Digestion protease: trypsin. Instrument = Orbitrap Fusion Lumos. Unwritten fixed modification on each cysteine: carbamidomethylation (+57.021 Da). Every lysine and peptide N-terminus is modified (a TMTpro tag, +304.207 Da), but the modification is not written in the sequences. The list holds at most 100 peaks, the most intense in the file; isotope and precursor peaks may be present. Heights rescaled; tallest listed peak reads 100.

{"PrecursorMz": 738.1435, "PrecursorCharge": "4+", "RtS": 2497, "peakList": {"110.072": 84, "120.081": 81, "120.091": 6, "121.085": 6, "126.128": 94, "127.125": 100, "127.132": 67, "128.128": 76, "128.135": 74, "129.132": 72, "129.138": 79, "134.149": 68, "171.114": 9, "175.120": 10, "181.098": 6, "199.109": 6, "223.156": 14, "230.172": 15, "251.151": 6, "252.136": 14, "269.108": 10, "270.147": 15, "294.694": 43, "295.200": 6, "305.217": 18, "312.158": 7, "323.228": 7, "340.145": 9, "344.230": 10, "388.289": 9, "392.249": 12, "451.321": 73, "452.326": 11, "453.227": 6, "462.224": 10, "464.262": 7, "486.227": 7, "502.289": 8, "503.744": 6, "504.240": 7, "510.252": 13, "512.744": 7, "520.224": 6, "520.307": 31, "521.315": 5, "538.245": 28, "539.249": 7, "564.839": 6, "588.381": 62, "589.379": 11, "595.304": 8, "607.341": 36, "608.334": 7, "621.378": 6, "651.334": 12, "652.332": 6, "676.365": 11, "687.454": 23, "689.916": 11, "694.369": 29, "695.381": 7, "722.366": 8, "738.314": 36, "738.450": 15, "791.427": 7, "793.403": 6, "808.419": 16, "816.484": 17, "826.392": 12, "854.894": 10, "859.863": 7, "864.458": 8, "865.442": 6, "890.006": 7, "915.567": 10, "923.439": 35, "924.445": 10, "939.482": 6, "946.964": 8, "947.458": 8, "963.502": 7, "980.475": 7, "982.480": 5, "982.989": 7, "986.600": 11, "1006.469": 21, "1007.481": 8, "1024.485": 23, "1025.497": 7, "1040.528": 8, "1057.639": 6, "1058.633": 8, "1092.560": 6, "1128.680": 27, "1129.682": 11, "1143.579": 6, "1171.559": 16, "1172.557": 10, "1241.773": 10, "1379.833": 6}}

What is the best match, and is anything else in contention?
1. SQSSNDTFPTAMHIAAAVEVHK (0.99)

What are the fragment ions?
* 110.072 = immonium H
* 120.081 = immonium F
* 121.085 = immonium F 13C
* 126.128 = tag reporter
* 127.125 = tag reporter
* 127.132 = tag reporter
* 128.128 = tag reporter
* 128.135 = tag reporter
* 129.132 = tag reporter
* 129.138 = tag reporter
* 134.149 = tag reporter
* 171.114 = internal AV
* 181.098 = internal PT-H2O
* 199.109 = internal PT
* 223.156 = internal HI-CO
* 251.151 = internal HI
* 252.136 = internal PTA-H2O
* 269.108 = internal MH
* 270.147 = internal PTA
* 294.694 = y2^2
* 305.217 = tag ion
* 340.145 = internal AMH
* 344.230 = y3^2
* 392.249 = b1
* 451.321 = y1
* 452.326 = y1 13C
* 453.227 = internal AMHI
* 502.289 = b2-H2O
* 520.307 = b2
* 538.245 = internal PTAMH
* 539.249 = internal PTAMH 13C
* 564.839 = y8^2
* 588.381 = y2
* 607.341 = b3
* 621.378 = y9^2
* 651.334 = internal PTAMHI
* 652.332 = internal PTAMHI 13C
* 676.365 = y16^3
* 687.454 = y3
* 689.916 = y10^2
* 694.369 = b4
* 808.419 = b5
* 816.484 = y4
* 854.894 = b13^2
* 890.006 = y14^2
* 915.567 = y5
* 923.439 = b6
* 924.445 = b6 13C
* 946.964 = b15^2
* 947.458 = b15^2 13C
* 982.480 = b16^2
* 982.989 = b16^2 13C
* 986.600 = y6
* 1006.469 = b7-H2O
* 1007.481 = b7-H2O 13C
* 1024.485 = b7
* 1025.497 = b7 13C
* 1057.639 = y7
* 1128.680 = y8
* 1129.682 = y8 13C
* 1171.559 = b8
* 1172.557 = b8 13C
* 1241.773 = y9